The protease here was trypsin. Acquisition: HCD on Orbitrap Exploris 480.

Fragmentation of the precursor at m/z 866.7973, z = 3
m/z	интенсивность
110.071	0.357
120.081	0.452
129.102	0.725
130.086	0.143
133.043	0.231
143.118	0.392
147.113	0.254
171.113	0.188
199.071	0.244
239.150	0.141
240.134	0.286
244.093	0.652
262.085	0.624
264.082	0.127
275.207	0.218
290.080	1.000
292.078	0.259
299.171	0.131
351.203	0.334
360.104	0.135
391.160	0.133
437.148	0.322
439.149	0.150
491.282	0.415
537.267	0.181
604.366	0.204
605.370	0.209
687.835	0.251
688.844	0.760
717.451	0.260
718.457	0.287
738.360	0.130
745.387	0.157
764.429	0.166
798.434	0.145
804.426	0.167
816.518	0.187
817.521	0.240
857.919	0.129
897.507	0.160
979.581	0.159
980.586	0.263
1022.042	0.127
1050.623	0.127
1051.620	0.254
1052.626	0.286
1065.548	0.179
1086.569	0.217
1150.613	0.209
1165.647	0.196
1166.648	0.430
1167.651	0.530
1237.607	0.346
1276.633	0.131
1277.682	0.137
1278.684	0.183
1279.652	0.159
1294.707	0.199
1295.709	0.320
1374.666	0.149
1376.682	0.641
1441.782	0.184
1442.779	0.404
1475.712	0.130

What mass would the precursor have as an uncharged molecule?
The expression (m/z − 1.00728) × 3 evaluates to 2597.370 Da.

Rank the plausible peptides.
GLQKEEIVLLTHGDSVDKVADGFK
Assignment confidence: 99%

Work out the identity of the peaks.
110.071  imm(H)
120.081  imm(F)
129.102  y1-H2O
130.086  y1-NH3
143.118  a2
147.113  y1
171.113  b2
244.093  internal ADG
299.171  b3
351.203  y3
391.160  internal ADGF
537.267  y5
687.835  y13 2+
738.360  y14 2+
764.429  y7
798.434  b7
897.507  b8
1022.042  y19 2+
1065.548  y10
1086.569  y20 2+
1150.613  y21 2+
1237.607  y12
1374.666  y13
1475.712  y14
Probably co-isolated: C[+57.0215]EFQDAYVLLSEKK [z=2] - y2 275.207, b2 290.080, b3 437.148, y4 491.282, y5 604.366, y6 717.451, y7 816.518, y8 979.581, y9 1050.623, y10 1165.647